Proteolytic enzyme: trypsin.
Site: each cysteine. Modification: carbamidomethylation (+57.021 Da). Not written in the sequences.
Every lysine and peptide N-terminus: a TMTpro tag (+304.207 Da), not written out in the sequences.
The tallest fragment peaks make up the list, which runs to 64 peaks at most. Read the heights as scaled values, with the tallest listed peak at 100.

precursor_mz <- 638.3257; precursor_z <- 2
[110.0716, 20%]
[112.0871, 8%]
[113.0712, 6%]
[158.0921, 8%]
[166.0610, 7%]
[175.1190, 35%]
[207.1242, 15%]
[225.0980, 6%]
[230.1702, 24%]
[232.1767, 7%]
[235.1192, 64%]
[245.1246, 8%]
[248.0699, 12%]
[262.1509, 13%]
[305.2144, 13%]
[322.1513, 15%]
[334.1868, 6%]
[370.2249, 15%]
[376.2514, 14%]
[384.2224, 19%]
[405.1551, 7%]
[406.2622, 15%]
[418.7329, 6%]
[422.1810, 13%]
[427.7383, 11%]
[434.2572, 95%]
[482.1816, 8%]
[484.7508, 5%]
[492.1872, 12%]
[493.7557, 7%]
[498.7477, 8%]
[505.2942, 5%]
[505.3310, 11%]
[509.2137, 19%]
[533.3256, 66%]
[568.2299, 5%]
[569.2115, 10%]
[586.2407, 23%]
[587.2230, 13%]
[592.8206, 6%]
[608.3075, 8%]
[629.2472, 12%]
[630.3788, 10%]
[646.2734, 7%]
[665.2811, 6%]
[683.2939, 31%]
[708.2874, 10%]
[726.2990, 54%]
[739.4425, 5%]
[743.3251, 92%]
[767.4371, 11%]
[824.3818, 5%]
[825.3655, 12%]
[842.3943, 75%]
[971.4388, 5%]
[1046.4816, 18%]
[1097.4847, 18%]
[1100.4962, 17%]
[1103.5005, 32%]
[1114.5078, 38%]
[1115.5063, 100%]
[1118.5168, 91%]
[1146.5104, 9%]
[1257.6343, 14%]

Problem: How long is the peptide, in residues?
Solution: 8 residues.

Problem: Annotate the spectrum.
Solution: 175.1190 is y(1) +R | 262.1509 is y(2) +S | 422.1810 is y(3) +C | 509.2137 is y(4) +S | 646.2734 is y(5) +H | 743.3251 is y(6) +P | 842.3943 is y(7) +V | 434.2572 is b(1) +E | 533.3256 is b(2) +V | 630.3788 is b(3) +P | 767.4371 is b(4) +H | 384.2224 is b(4)^2+ | 427.7383 is b(5)^2+ +S | 158.0921 is y(1)-17 | 245.1246 is y(2)-17 | 405.1551 is y(3)-17 | 492.1872 is y(4)-17 | 629.2472 is y(5)-17 | 726.2990 is y(6)-17 | 824.3818 is y(7)-18 | 825.3655 is y(7)-17 | 418.7329 is b(5)-18^2+ | 498.7477 is b(6)-18^2+ | 406.2622 is a(1) | 505.3310 is a(2) | 739.4425 is a(4) | 207.1242 is internal-PH-28 | 225.0980 is internal-HS | 235.1192 is internal-PH | 248.0699 is internal-SC | 322.1513 is internal-PHS | 334.1868 is internal-VPH | 482.1816 is internal-PHSC | 569.2115 is internal-PHSCS | 110.0716 is imm. H | 112.0871 is imm. R-17 | 305.2144 is intact tag

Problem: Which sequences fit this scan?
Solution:
1. EVPHSCSR [0.99]